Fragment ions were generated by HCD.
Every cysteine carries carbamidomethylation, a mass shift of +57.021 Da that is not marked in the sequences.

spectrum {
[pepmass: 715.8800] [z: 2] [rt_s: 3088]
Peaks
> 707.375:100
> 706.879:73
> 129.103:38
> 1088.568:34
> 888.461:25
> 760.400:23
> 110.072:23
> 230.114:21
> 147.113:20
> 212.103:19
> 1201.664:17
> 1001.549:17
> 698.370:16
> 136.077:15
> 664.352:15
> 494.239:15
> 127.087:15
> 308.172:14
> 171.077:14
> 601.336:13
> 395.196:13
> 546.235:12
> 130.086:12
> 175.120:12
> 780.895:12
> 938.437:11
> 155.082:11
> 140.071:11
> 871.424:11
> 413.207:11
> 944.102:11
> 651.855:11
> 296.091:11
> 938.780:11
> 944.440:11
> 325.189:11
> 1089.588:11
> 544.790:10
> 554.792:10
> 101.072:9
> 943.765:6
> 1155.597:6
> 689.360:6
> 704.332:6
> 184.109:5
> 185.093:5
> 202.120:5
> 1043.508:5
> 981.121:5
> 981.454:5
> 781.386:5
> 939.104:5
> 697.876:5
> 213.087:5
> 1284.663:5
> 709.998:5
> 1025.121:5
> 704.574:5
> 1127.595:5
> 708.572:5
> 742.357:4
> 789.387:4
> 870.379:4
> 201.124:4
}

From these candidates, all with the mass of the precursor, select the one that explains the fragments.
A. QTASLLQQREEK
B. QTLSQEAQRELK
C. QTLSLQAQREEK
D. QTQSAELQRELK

C fits best. Matching the b and y ions to the spectrum gives 8 for A, 9 for B, 13 for C and 6 for D.

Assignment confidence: 99%
Explained peaks: a1 101.07, y1-18 129.10, y1-17 130.09, y1 147.11, LS internal 201.12, a2 202.12, b2-18 212.10, b2-17 213.09, b2 230.11, b3-18 325.19, b4-17 413.21, y9^2 544.79, y10^2 601.34, y11^2 651.86, y5 689.36, precursor-18^2 706.88, precursor-17^2 707.38, y6 760.40, y7-17 871.42, y7 888.46, y8 1001.55, y9 1088.57, b10 1155.60, y10 1201.66, b11 1284.66